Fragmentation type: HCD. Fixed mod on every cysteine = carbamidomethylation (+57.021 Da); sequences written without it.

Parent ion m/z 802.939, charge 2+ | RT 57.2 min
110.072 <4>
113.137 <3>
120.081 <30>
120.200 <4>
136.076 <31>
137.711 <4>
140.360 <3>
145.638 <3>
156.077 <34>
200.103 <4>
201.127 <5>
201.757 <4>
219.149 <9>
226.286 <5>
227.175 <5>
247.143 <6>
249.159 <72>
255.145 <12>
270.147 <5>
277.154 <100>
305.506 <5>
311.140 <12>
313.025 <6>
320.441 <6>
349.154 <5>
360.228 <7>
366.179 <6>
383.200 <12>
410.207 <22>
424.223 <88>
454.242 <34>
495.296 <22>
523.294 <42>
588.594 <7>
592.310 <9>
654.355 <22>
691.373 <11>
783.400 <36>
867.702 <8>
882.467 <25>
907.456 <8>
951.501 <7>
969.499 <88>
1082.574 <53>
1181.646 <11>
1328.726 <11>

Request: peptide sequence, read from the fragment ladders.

With m/z 802.939 and charge 2+, the precursor has a neutral mass of 1603.863 Da.

The y series is read from the C-terminus and starts from water plus a proton (19.018):
y1 156.077: +137.059 = H
y2 255.145: +99.068 = V
y3 383.200: +128.055 = Q
y4 454.242: +71.042 = A
y6 654.355: +200.113 = maybe L/I + S, or T + V; order not shown
y7 783.400: +129.045 = E
y8 882.467: +99.067 = V
y9 969.499: +87.032 = S
y10 1082.574: +113.075 = L/I
y11 1181.646: +99.072 = V
y12 1328.726: +147.080 = F
Final y -> MH+: 276.14 = maybe L/I + Y; order not shown

Series: b; read from: N-terminus; start: a proton (1.007):
b2 277.154: +276.147 = maybe L/I + Y; order not shown
b3 424.223: +147.069 = F
b4 523.294: +99.071 = V

That gives (276.147 Da)FVLSVE(200.113 Da)AQVH; these steps do not settle the rest. Read L as L or I.

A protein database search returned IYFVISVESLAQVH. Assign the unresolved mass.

276.147: IY, 276.147 by calculation
200.113: SL, 200.116 by calculation
Whole peptide: calculated 1603.861 Da, measured 1603.863.

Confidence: 99%
Fragment ions: 110.072: imm H, 120.081: imm F, 136.076: imm Y, 156.077: y1, 200.103: int AQ, 219.149: int FV-CO, 247.143: int FV, 249.159: a2, 255.145: y2, 277.154: b2, 311.140: int YF, 360.228: int FVI, 366.179: y3-NH3, 383.200: y3, 410.207: int YFV, 424.223: b3, 454.242: y4, 495.296: a4, 523.294: b4, 654.355: y6, 783.400: y7, 882.467: y8, 969.499: y9, 1082.574: y10, 1181.646: y11, 1328.726: y12